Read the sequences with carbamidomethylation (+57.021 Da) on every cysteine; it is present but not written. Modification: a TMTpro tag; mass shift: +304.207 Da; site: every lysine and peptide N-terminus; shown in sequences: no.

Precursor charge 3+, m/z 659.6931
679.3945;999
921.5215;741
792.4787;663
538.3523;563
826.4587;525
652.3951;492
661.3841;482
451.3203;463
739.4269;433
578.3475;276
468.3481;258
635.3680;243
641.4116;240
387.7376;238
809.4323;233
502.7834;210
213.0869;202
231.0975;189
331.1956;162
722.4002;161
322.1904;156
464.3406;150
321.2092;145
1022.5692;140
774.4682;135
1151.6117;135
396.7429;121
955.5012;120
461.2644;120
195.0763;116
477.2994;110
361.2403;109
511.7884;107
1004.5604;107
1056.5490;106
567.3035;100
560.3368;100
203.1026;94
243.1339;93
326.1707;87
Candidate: TATTLETESSNSK (secure)
Modifications: only the fixed ones | Formula: C70[13C]14H143N17[15N]4O32 | Mass error: +0.8 ppm | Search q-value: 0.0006 | Specificity: one end was not made by the enzyme | Residues whose order the peaks leave open: T1-A2
Fragment assignments:
mz,ion
679.39,b4
921.52,b6
792.48,b5
538.35,y2
826.46,y5
652.40,y3
661.38,b4-H2O
451.32,y1
739.43,y4
578.35,b3
635.37,y3-NH3
809.43,y5-NH3
213.09,internal ET-H2O
231.10,internal ET
722.40,y4-NH3
1022.57,b7
774.47,b5-H2O
1151.61,b8
955.50,y6
477.30,b2
1004.56,b7-H2O
1056.55,y7
560.34,b3-H2O
203.10,internal TT
243.13,internal LE

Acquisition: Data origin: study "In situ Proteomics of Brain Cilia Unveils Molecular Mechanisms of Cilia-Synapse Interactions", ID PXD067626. The sample under study is from Mus musculus. Experimental condition: extract: streptavidin-enriched biotinylated proteins; fraction: fraction 4. Enzyme used for proteolysis: trypsin. Fragmentation mode: HCD.